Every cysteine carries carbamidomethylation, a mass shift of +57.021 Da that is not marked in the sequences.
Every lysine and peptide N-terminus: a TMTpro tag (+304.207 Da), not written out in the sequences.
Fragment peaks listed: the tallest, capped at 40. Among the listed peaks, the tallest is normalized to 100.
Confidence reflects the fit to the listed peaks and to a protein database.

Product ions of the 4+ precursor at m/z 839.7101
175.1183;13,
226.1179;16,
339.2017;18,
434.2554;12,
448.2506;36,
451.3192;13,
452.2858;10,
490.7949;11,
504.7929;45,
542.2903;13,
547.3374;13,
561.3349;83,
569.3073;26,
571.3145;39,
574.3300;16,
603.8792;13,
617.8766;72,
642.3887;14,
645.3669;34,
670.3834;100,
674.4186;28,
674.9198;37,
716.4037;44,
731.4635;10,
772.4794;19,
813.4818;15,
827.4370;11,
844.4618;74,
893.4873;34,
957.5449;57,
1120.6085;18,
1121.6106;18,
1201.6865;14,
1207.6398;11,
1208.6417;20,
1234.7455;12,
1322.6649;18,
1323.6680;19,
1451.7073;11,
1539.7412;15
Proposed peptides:
* EHVPQLLLLLTAGQSEDSYLQAANALTR - 99%
Modifications: only the fixed ones
Molecular formula: C142[13C]7H244N38[15N]2O47
Theoretical neutral mass: 3354.8108 Da
Intensity explained: 82%
Precursor neutral mass: 3354.811 Da
Matched peaks:
175.1183;13 [y1],
226.1179;16 [PQ internal],
339.2017;18 [PQL internal],
434.2554;12 [b1],
448.2506;36 [b5^2+],
451.3192;13 [n/a],
452.2858;10 [PQLL internal],
490.7949;11 [n/a],
504.7929;45 [b6^2+],
542.2903;13 [n/a],
547.3374;13 [n/a],
561.3349;83 [b7^2+],
569.3073;26 [n/a],
571.3145;39 [b2],
574.3300;16 [y5],
603.8792;13 [n/a],
617.8766;72 [b8^2+],
642.3887;14 [a3],
645.3669;34 [y6],
670.3834;100 [b3],
674.4186;28 [b9^2+],
674.9198;37 [b9^2+ isotope],
716.4037;44 [y7],
731.4635;10 [n/a],
772.4794;19 [b11-18^2+],
813.4818;15 [n/a],
827.4370;11 [y8-17],
844.4618;74 [y8],
893.4873;34 [n/a],
957.5449;57 [y9],
1120.6085;18 [y10],
1121.6106;18 [y10 isotope],
1201.6865;14 [n/a],
1207.6398;11 [y11],
1208.6417;20 [n/a],
1234.7455;12 [b8],
1322.6649;18 [y12],
1323.6680;19 [y12 isotope],
1451.7073;11 [y13],
1539.7412;15 [n/a]

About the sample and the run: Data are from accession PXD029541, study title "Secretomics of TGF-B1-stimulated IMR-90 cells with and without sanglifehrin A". Taxon: Homo sapiens. Experimental condition: strain: IMR-90; material: lung fibroblast culture supernatant (secretome); method: TMT multiplexed, Orbitrap Fusion Lumos; extract: tryptic peptides. Proteins were digested with trypsin.